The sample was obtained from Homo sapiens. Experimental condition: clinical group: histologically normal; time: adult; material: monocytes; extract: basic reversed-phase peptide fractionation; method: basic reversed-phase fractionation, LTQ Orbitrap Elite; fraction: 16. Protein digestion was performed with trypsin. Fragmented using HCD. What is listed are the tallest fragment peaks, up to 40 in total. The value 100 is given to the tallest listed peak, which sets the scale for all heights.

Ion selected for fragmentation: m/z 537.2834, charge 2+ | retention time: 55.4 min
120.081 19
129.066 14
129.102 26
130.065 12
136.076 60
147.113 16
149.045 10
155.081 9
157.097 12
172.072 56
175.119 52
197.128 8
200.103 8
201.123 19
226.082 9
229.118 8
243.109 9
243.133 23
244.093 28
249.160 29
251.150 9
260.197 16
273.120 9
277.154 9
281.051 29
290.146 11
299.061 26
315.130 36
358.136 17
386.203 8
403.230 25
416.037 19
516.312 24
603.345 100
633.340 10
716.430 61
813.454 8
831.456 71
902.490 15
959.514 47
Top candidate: (+43.01)-AGADLSLLDR
Chance of being right: 99%
Not ruled out: n/a
Modifications: carbamylation on the N-terminus | Calculated monoisotopic mass: 1072.5513 Da | Mass error: +0.9 ppm | Intensity explained: 60% | Bonds covered: 9 of 9 | Taxon: Homo sapiens | Observed mass: 1072.552 Da | Residues the ladder does not order: none
Fragment annotation:
120.081 19 n/a
129.066 14 int GA
129.102 26 n/a
130.065 12 n/a
136.076 60 n/a
147.113 16 n/a
149.045 10 n/a
155.081 9 n/a
157.097 12 n/a
172.072 56 b2
175.119 52 y1
197.128 8 n/a
200.103 8 n/a
201.123 19 int LS
226.082 9 n/a
229.118 8 int DL
243.109 9 b3
243.133 23 n/a
244.093 28 int GAD
249.160 29 n/a
251.150 9 n/a
260.197 16 n/a
273.120 9 y2-NH3
277.154 9 n/a
281.051 29 n/a
290.146 11 y2
299.061 26 n/a
315.130 36 n/a
358.136 17 b4
386.203 8 y3-NH3
403.230 25 y3
416.037 19 n/a
516.312 24 y4
603.345 100 y5
633.340 10 n/a
716.430 61 y6
813.454 8 y7-H2O
831.456 71 y7
902.490 15 y8
959.514 47 y9